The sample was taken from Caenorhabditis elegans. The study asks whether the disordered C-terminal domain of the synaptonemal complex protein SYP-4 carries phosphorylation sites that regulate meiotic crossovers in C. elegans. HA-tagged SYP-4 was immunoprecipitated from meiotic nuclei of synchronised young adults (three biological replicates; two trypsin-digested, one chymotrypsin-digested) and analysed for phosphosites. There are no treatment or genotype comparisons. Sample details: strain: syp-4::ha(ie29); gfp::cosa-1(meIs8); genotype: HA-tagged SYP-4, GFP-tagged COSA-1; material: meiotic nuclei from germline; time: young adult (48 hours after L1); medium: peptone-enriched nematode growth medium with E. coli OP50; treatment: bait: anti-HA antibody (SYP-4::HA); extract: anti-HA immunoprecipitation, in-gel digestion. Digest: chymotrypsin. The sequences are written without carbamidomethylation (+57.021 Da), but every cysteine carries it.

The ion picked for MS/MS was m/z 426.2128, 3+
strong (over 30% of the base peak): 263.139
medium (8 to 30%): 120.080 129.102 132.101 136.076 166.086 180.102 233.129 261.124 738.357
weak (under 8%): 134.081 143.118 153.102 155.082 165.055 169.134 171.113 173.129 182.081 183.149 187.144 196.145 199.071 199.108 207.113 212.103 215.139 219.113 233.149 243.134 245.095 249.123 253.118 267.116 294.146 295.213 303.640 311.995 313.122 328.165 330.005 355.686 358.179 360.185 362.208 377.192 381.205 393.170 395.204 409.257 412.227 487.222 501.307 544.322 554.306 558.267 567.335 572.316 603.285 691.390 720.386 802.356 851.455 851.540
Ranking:
1) KEHYPM(+15.99)LETL	very high
Mods: oxidation on M6
Calculated mass: 1275.6169 Da
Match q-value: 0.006
Protein: 2-oxoisovalerate dehydrogenase subunit alpha, mitochondrial (bckd-1A, O45924)
Organism: Caenorhabditis elegans
Peak annotations:
132.101 y1
233.149 y2
395.204 b3
558.267 b4
328.165 b5(2+)
802.356 b6
215.139 y2-18
377.192 b3-18
738.357 b6-64
393.170 b6-17(2+)
136.076 Y immonium